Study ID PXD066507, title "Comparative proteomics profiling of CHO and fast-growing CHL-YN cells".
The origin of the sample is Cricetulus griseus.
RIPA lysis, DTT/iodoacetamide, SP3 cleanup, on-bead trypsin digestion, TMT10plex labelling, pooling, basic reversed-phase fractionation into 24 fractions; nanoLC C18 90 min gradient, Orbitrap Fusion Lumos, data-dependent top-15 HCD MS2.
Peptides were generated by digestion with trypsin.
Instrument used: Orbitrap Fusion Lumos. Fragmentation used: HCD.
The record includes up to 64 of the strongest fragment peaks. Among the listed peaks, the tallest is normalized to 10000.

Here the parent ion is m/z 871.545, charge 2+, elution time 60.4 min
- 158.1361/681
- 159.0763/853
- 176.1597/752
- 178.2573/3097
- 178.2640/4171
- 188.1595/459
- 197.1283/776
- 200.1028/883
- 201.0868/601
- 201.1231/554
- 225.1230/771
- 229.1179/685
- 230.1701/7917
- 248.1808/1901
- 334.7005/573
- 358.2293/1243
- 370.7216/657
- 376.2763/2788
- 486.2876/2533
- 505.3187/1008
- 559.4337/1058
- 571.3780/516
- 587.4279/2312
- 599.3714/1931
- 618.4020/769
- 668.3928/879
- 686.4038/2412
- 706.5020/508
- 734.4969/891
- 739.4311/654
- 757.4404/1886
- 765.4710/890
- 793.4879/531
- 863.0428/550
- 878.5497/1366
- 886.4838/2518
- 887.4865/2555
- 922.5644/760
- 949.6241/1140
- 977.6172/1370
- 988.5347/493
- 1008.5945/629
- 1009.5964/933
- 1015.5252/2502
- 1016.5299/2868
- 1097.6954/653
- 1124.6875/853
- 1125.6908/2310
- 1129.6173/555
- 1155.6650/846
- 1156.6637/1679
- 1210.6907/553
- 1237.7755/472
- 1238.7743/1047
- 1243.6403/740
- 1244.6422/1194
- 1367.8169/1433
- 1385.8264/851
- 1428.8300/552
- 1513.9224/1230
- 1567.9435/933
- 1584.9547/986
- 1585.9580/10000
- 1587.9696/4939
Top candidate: [+229.1629]-K[+229.1629]FSGVFLEK[+229.1629]
Confidence: 0.99
Next best: none close
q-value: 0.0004
Taxon: Cricetulus griseus
Neutral mass: 1741.075 Da
Peaks accounted for:
mz,ion
230.1701,intact tag
376.2763,y1
505.3187,y2
559.4337,a1
587.4279,b1
618.4020,y3
706.5020,a2
734.4969,b2
765.4710,y4
878.5497,b4
949.6241,a5
977.6172,b5
1008.5945,y7
1124.6875,b6
1155.6650,y8
1237.7755,b7